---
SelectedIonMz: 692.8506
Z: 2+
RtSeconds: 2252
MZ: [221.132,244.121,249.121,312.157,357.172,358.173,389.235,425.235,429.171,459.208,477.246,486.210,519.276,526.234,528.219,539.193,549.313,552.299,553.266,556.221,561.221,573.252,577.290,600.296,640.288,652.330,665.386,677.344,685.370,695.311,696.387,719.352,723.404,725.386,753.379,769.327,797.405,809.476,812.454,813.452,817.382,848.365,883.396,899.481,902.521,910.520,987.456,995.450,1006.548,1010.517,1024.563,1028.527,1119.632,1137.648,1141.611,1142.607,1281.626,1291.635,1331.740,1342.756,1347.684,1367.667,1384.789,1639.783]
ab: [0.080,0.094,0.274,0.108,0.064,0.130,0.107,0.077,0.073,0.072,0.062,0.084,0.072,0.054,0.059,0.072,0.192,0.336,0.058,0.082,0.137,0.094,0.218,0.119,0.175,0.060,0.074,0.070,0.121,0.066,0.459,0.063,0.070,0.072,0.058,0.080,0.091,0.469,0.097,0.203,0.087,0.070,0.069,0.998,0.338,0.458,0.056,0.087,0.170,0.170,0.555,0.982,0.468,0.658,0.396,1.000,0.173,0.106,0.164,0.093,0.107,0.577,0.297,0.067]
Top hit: NELESFIYELK
Confidence in the match: 0.99
Monoisotopic mass: 1383.6922 Da
Error: -4.0 ppm
Matched intensity: 28%
Cleavages seen: 7 of 10
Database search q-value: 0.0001
Protein's organism: Periconia digitata
Precursor neutral mass: 1383.687 Da
Stretches of unproven order: N1-E2, E9-K11
Interpreted peaks:
m/z 357.172: b3
m/z 389.235: y3
m/z 459.208: int ELES
m/z 486.210: b4
m/z 519.276: int IYEL
m/z 552.299: y4
m/z 553.266: int FIYE
m/z 556.221: b5-17
m/z 573.252: b5
m/z 665.386: y5
m/z 812.454: y6
m/z 899.481: y7
m/z 1010.517: y8-18
m/z 1028.527: y8
m/z 1141.611: y9

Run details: The material is from Periconia digitata. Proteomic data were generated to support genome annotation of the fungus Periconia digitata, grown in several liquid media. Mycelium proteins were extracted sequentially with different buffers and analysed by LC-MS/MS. Mycelium ground in liquid nitrogen, sequential Tris/NaCl/urea/guanidine extraction, reduction, alkylation, trypsin digestion, C18 cleanup; nanoUHPLC timsTOF Pro PASEF DDA, Aurora C18 column, 57 min gradient. Experimental condition: strain: Y3 (CNCM I-4278); material: mycelium. Peptides were generated by digestion with trypsin. Spectra were acquired on timsTOF Pro.